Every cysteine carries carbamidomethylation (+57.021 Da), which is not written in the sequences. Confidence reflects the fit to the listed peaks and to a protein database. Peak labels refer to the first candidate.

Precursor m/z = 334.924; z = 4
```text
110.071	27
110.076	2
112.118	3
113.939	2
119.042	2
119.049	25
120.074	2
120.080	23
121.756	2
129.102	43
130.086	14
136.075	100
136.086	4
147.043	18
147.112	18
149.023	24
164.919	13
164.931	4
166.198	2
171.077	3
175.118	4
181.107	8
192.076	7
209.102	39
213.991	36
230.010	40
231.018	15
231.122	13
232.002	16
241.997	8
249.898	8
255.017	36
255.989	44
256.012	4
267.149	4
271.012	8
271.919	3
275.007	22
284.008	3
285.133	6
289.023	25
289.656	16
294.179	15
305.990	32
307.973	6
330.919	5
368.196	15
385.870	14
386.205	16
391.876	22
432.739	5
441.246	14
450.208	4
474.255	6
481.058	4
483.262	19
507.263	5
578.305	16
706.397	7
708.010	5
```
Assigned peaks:
110.07,imm. H
120.08,imm. F
129.10,y1-H2O
130.09,y1-NH3
136.08,imm. Y
147.11,y1
289.66,y4 2+
294.18,y2
368.20,y9 3+
391.88,y10 3+
432.74,y7 2+
441.25,y3
474.26,y8-H2O 2+
483.26,y8 2+
578.31,y4
706.40,y5
Rank 1: YAHTSAKHFFK
Conf.: 99%
Modifications: none
Chemical formula: C64H89N17O15
Calculated monoisotopic mass: 1335.6724 Da
Bonds covered: 9 of 10
Protein's organism: Homo sapiens

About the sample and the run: The sample material stems from Homo sapiens. Digest: trypsin. Fragmentation | HCD.